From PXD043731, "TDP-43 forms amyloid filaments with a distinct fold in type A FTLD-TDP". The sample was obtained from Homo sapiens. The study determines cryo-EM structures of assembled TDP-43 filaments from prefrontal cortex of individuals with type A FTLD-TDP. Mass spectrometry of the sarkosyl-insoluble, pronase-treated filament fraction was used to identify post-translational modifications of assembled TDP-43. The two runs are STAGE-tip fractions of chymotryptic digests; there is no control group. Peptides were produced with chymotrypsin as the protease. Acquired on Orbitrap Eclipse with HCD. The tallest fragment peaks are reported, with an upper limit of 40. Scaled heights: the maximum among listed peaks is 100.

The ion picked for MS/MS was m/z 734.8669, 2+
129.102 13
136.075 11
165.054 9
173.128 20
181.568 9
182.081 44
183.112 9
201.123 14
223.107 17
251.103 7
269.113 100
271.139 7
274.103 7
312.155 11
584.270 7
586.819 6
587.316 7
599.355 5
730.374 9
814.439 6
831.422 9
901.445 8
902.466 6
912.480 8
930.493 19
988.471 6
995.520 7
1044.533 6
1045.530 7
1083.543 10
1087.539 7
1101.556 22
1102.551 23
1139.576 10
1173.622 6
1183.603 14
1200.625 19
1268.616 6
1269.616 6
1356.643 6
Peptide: LESGGSADITLRSY
Est. probability: 0.35
Other candidates: LSEGGSADITLRSY 0.30
Two adjacent residues could be the other way round.
Precursor neutral mass: 1467.719 Da
Marked peaks under the best match:
129.102 13 ?
136.075 11 imm(Y)
165.054 9 ?
173.128 20 ?
181.568 9 ?
182.081 44 y(1)
183.112 9 ?
201.123 14 ?
223.107 17 ?
251.103 7 y(2)-H2O
269.113 100 y(2)
271.139 7 ?
274.103 7 int ESG
312.155 11 b(3)-H2O
584.270 7 b(7)-H2O
586.819 6 ?
587.316 7 ?
599.355 5 ?
730.374 9 ?
814.439 6 ?
831.422 9 ?
901.445 8 ?
902.466 6 ?
912.480 8 ?
930.493 19 ?
988.471 6 ?
995.520 7 ?
1044.533 6 b(11)
1045.530 7 b(11) iso1
1083.543 10 ?
1087.539 7 ?
1101.556 22 ?
1102.551 23 ?
1139.576 10 y(11)
1173.622 6 ?
1183.603 14 b(12)-NH3
1200.625 19 b(12)
1268.616 6 ?
1269.616 6 ?
1356.643 6 ?